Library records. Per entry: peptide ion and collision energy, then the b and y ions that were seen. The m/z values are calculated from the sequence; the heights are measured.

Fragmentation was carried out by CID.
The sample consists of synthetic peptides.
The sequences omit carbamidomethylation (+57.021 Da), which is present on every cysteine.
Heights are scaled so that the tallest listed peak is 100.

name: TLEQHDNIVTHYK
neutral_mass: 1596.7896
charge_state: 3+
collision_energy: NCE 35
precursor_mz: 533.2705
mz_array: [215.139, 310.176, 324.179, 344.182, 380.721, 419.688, 437.743, 447.235, 476.230, 495.256, 525.764, 548.283, 563.786, 609.299, 627.815, 644.818, 647.351, 692.336, 724.326, 726.349, 748.878, 760.435, 838.369, 874.478, 951.453]
intensity_array: [11, 3, 4, 1, 2, 5, 3, 4, 12, 2, 1, 19, 6, 1, 11, 4, 30, 100, 3, 3, 10, 3, 6, 2, 5]
assignment: ["b2", "y2", "y5++", "b3", "y6++", "b7++", "y7++", "y3", "b8++", "y8++", "b9++", "y4", "y9++", "b5", "y10++", "b11++", "y5", "y11++", "b6", "b12++", "y12++", "y6", "b7", "y7", "b8"]

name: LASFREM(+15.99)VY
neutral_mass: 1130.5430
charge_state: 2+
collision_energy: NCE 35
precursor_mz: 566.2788
mz_array: [182.081, 185.128, 272.160, 281.150, 357.168, 419.229, 426.208, 428.185, 430.702, 474.218, 475.742, 509.737, 557.228, 575.330, 704.373, 713.329, 851.408, 860.397, 947.429, 950.476, 1018.466]
intensity_array: [14, 11, 6, 14, 2, 7, 11, 3, 1, 27, 100, 7, 91, 7, 5, 9, 28, 9, 56, 37, 5]
assignment: ["y1", "b2", "b3", "y2", "y5++", "b4", "b7++", "y3", "y6++", "y7++", "b8++", "y8++", "y4", "b5", "b6", "y5", "b7", "y6", "y7", "b8", "y8"]

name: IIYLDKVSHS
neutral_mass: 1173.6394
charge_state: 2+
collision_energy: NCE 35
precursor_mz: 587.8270
mz_array: [227.175, 243.109, 330.141, 390.239, 393.211, 429.209, 466.776, 474.743, 503.323, 531.285, 535.306, 557.304, 618.350, 672.331, 746.445, 785.415, 845.513, 932.545, 948.479]
intensity_array: [14, 3, 5, 15, 2, 6, 7, 100, 6, 17, 41, 14, 7, 31, 3, 26, 7, 8, 62]
assignment: ["b2", "y2", "y3", "b3", "y7++", "y4", "b8++", "y8++", "b4", "y9++", "b9++", "y5", "b5", "y6", "b6", "y7", "b7", "b8", "y8"]

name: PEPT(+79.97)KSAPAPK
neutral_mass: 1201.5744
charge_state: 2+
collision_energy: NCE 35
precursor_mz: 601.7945
mz_array: [227.103, 244.166, 315.203, 412.255, 440.220, 480.215, 483.293, 488.747, 505.169, 528.742, 553.268, 570.325, 633.264, 698.420, 791.333, 879.434, 959.423, 976.486]
intensity_array: [6, 5, 1, 5, 31, 2, 3, 19, 2, 1, 100, 16, 1, 4, 2, 5, 4, 8]
assignment: ["b2", "y2", "y3", "y4", "y8++", "b9++", "y5", "y9++", "b4", "b10++", "y10++", "y6", "b5", "y7", "b7", "y8", "b9", "y9"]

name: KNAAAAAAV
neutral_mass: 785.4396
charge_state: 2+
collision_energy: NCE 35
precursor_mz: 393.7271
mz_array: [118.086, 189.123, 243.145, 260.160, 299.669, 331.198, 335.188, 385.219, 402.235, 456.257, 473.272, 527.294, 544.309, 598.331, 669.368]
intensity_array: [27, 43, 4, 27, 14, 20, 100, 10, 13, 9, 2, 20, 28, 33, 79]
assignment: ["y1", "y2", "b2", "y3", "b7++", "y4", "b8++", "b4", "y5", "b5", "y6", "b6", "y7", "b7", "b8"]

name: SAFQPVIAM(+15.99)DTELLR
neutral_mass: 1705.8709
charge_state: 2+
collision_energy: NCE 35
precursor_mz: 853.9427
mz_array: [288.203, 306.145, 401.287, 434.203, 530.330, 531.256, 630.325, 631.377, 637.345, 701.374, 743.409, 746.404, 774.908, 814.446, 893.440, 961.481, 964.477, 1076.508, 1077.561, 1176.629, 1177.556, 1273.682, 1306.598, 1401.741, 1419.682, 1532.766]
intensity_array: [2, 4, 3, 9, 3, 2, 7, 4, 23, 10, 15, 4, 12, 5, 10, 2, 39, 1, 19, 4, 2, 100, 2, 2, 3, 5]
assignment: ["y2", "b3", "y3", "b4", "y4", "b5", "b6", "y5", "y11++", "y12++", "b7", "y6", "y13++", "b8", "y7", "b9", "y8", "b10", "y9", "y10", "b11", "y11", "b12", "y12", "b13", "b14"]

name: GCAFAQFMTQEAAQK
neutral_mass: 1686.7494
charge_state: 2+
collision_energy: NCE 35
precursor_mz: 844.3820
mz_array: [275.171, 289.096, 346.208, 388.201, 417.246, 436.165, 453.721, 507.202, 527.255, 546.288, 591.285, 626.803, 635.261, 674.347, 700.337, 735.856, 775.394, 782.329, 815.871, 906.435, 913.370, 1014.417, 1053.503, 1142.476, 1181.562, 1252.599, 1271.518, 1342.555, 1399.667, 1413.593, 1470.705, 1541.651]
intensity_array: [5, 6, 14, 2, 16, 7, 2, 16, 5, 27, 2, 5, 35, 27, 7, 6, 56, 30, 23, 57, 26, 16, 100, 20, 62, 53, 20, 29, 17, 15, 1, 22]
assignment: ["y2", "b3", "y3", "y7++", "y4", "b4", "y8++", "b5", "y9++", "y5", "y10++", "y11++", "b6", "y6", "y12++", "y13++", "y7", "b7", "y14++", "y8", "b8", "b9", "y9", "b10", "y10", "y11", "b11", "b12", "y12", "b13", "y13", "b14"]

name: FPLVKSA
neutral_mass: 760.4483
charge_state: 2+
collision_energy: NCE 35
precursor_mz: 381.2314
mz_array: [177.087, 245.128, 259.171, 305.182, 307.697, 336.708, 358.213, 404.250, 457.281, 517.334, 585.376, 614.387]
intensity_array: [2, 19, 4, 5, 100, 3, 6, 10, 3, 50, 5, 20]
assignment: ["y2", "b2", "y5++", "y3", "y6++", "b6++", "b3", "y4", "b4", "y5", "b5", "y6"]

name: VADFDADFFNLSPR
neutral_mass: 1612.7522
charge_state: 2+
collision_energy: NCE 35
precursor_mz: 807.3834
mz_array: [272.172, 286.140, 359.204, 433.208, 440.737, 472.288, 548.235, 586.331, 591.283, 619.272, 664.817, 722.331, 733.399, 734.299, 757.849, 880.468, 881.368, 995.495, 1028.436, 1066.532, 1142.479, 1181.559, 1255.563, 1328.627, 1342.595, 1443.654]
intensity_array: [30, 7, 90, 7, 4, 20, 17, 61, 3, 23, 8, 10, 100, 60, 5, 51, 48, 66, 29, 45, 12, 37, 93, 9, 30, 9]
assignment: ["y2", "b3", "y3", "b4", "y7++", "y4", "b5", "y5", "y10++", "b6", "y11++", "y12++", "y6", "b7", "y13++", "y7", "b8", "y8", "b9", "y9", "b10", "y10", "b11", "y11", "b12", "y12"]

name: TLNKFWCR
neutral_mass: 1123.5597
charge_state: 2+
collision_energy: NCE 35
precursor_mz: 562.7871
mz_array: [175.119, 215.139, 329.182, 335.150, 398.700, 455.721, 457.277, 512.263, 521.229, 604.345, 668.297, 790.425, 796.392, 910.435, 950.455]
intensity_array: [2, 9, 5, 9, 5, 74, 7, 12, 48, 13, 100, 4, 27, 42, 4]
assignment: ["y1", "b2", "b3", "y2", "y5++", "y6++", "b4", "y7++", "y3", "b5", "y4", "b6", "y5", "y6", "b7"]